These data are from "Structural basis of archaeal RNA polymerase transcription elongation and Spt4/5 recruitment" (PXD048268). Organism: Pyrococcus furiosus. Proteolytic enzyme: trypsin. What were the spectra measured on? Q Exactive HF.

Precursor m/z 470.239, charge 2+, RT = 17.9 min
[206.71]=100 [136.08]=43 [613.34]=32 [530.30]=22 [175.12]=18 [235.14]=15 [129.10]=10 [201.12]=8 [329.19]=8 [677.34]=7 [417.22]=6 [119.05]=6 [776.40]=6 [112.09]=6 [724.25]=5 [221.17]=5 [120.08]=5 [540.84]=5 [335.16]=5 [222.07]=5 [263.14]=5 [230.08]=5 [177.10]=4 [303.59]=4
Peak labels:
175.12 → y(1) +R
417.22 → y(3) +NQ
530.30 → y(4) +I
677.34 → y(5) +M(+15.99)
263.14 → b(2) +VY
613.34 → y(5)-CH4SO
235.14 → a(2)
112.09 → immonium R-NH3
136.08 → immonium Y
Sequence: VYM(+15.99)INQR, 99%
Mods: oxidation on M3; Monoisotopic mass: 938.4644 Da; Explained intensity: 46%; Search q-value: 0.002; Protein: Putative methylthioribose-1-phosphate isomerase (PF1349, Q8U178); Position in protein: 24-30; Neutral mass: 938.463 Da; Residues whose order the peaks leave open: V1-Y2, N5-Q6